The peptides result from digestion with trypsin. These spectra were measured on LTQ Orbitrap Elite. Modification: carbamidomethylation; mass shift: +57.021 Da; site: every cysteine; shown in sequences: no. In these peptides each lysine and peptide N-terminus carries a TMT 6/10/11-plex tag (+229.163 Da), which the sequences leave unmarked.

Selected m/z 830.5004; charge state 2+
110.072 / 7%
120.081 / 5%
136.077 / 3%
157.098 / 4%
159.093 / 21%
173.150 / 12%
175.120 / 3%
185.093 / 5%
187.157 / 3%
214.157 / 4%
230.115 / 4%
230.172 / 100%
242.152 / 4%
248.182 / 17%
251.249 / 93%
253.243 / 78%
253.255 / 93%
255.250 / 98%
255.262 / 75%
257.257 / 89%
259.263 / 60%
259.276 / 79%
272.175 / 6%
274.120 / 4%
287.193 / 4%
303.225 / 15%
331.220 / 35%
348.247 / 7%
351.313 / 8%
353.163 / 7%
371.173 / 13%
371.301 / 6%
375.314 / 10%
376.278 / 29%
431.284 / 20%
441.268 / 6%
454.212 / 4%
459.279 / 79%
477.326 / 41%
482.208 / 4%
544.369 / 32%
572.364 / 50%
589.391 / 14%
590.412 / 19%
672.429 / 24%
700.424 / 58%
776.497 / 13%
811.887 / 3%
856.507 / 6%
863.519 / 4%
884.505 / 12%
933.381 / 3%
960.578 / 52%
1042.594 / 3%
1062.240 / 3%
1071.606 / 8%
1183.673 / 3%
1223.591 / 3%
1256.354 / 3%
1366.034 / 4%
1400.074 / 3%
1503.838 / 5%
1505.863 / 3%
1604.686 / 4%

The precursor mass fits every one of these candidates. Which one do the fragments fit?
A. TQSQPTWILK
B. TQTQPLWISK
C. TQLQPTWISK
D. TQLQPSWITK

D, that is, TQLQPSWITK. Ion matches (b and y): 3 for A, 3 for B, 7 for C and 12 for D.

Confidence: 0.99
Marked peaks: immonium W at 159.093 | intact tag at 230.172 | a1 at 303.225 | b1 at 331.220 | int(PSW-H2O) at 353.163 | int(PSW) at 371.173 | y1 at 376.278 | a2 at 431.284 | b2-H2O at 441.268 | b2 at 459.279 | y2 at 477.326 | a3 at 544.369 | b3 at 572.364 | y3 at 590.412 | a4 at 672.429 | b4 at 700.424 | y4 at 776.497 | y5 at 863.519 | b6 at 884.505 | y6 at 960.578 | y7-NH3 at 1071.606 | b8 at 1183.673